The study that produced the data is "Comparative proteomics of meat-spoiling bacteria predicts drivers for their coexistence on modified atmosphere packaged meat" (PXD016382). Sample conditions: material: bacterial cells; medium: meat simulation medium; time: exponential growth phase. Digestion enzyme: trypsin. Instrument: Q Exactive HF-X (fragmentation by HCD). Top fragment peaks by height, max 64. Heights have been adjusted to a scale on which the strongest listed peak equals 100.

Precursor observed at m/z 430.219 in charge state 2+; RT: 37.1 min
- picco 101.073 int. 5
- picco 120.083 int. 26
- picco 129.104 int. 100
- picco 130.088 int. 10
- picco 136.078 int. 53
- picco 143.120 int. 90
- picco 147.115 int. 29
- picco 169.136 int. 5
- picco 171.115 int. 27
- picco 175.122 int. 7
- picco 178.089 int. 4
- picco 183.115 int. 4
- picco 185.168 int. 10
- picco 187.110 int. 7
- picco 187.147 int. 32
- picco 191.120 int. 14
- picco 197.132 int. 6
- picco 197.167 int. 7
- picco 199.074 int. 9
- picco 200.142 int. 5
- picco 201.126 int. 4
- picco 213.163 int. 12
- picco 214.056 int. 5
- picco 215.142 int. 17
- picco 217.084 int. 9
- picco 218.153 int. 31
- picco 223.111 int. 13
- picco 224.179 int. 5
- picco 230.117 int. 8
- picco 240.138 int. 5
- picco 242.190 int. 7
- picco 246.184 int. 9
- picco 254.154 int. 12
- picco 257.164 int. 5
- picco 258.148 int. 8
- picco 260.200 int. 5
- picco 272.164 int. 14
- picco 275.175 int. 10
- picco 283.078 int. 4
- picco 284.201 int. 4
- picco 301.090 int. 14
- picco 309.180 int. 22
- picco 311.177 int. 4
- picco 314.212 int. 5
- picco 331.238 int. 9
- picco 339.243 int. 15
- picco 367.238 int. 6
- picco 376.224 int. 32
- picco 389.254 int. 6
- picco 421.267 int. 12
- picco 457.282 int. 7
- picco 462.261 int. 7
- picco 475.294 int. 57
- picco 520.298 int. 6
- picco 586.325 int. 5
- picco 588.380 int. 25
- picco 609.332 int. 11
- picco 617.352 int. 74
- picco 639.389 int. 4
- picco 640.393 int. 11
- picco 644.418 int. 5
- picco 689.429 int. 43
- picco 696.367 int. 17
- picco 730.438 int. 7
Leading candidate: YSFSEVK (0.98)
PTMs: none
Formula: C40H58N8O13
Bond coverage: 5 of 6
Organism: Brochothrix thermosphacta
Neutral mass: 858.423 Da
Order not shown by the fragments: S4-E5
Peaks accounted for: immonium F at 120.083 | y1-H2O+ at 129.104 | y1-NH3+ at 130.088 | immonium Y at 136.078 | y1+ at 147.115 | a2+ at 223.111 | y2+ at 246.184 | y4+ at 462.261 | y5+ at 609.332 | y6+ at 696.367